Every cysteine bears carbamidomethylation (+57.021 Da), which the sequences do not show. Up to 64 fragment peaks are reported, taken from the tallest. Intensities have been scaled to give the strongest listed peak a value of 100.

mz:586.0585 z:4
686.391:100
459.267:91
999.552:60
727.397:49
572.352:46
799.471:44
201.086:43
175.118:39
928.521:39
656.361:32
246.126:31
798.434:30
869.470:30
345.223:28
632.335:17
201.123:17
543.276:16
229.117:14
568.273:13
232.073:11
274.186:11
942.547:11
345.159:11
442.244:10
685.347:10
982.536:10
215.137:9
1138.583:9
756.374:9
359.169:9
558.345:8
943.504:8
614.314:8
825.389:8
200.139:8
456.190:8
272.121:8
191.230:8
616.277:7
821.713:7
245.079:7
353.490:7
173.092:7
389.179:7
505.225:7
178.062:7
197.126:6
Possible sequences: {"ADDKLIAAAEACIAELNLNAVR": "confident"}
Formula: C99H169N29O34S
Mass error: -2.5 ppm
Share of listed intensity explained: 73%
Cleavages seen: 14 of 21
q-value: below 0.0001
Measured neutral mass: 2340.205 Da
Residues whose order the peaks leave open: A1-L5, E10-I13
Identified fragments: 686.391 is y6 | 459.267 is y4 | 999.552 is y9 | 727.397 is b7 | 572.352 is y5 | 799.471 is y7 | 201.086 is int AE | 175.118 is y1 | 928.521 is y8 | 656.361 is b6 | 798.434 is b8 | 869.470 is b9 | 345.223 is y3 | 543.276 is b5 | 232.073 is int AC | 274.186 is y2 | 345.159 is int ACI | 442.244 is y4-17 | 982.536 is y9-17 | 272.121 is int AAE | 173.092 is int AE-28

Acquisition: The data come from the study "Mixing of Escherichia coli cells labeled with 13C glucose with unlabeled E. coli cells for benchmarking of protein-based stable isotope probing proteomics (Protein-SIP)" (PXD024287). The origin of the sample is Escherichia coli. Conditions of this sample: strain: K-12; material: cell pellet; medium: M9 minimal medium with glucose. Protease used: trypsin. Which instrument and fragmentation? Q Exactive Plus and HCD.